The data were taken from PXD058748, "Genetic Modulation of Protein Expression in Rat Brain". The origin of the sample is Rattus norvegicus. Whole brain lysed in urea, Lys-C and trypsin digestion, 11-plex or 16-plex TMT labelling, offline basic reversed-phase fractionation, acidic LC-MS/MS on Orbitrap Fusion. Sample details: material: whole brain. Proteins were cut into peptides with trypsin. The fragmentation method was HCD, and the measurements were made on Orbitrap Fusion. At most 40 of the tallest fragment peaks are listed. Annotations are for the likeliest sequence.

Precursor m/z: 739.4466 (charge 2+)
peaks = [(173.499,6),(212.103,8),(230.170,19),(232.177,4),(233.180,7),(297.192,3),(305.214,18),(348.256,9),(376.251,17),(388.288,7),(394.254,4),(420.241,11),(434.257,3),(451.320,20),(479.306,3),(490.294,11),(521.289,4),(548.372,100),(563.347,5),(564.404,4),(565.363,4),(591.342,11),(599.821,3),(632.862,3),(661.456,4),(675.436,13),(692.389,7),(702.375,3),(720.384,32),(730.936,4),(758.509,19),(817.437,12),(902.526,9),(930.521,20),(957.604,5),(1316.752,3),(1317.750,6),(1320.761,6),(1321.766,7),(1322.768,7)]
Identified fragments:
451.320 → y1 +K(tmtpro)
548.372 → y2 +P
661.456 → y3 +I
758.509 → y4 +P
376.251 → b1 +(tmtpro)-A
490.294 → b2 +N
591.342 → b3 +T
720.384 → b4 +E
817.437 → b5 +P
930.521 → b6 +I
702.375 → b4-H2O
348.256 → a1
563.347 → a3
692.389 → a4
902.526 → a6
730.936 → precursor-NH3++
305.214 → cleaved tag
Shortlist:
1. (tmtpro)-ANTEPIPK(tmtpro): 0.99
Mods: a TMTpro tag on the N-terminus and a TMTpro tag on K8
Calculated mass: 1476.8797 Da
Precursor error: -0.7 ppm
Source protein: Inactive tyrosine-protein kinase PEAK1 (Peak1, D4A563)
Protein positions: 1150-1157
Order not shown by the fragments: none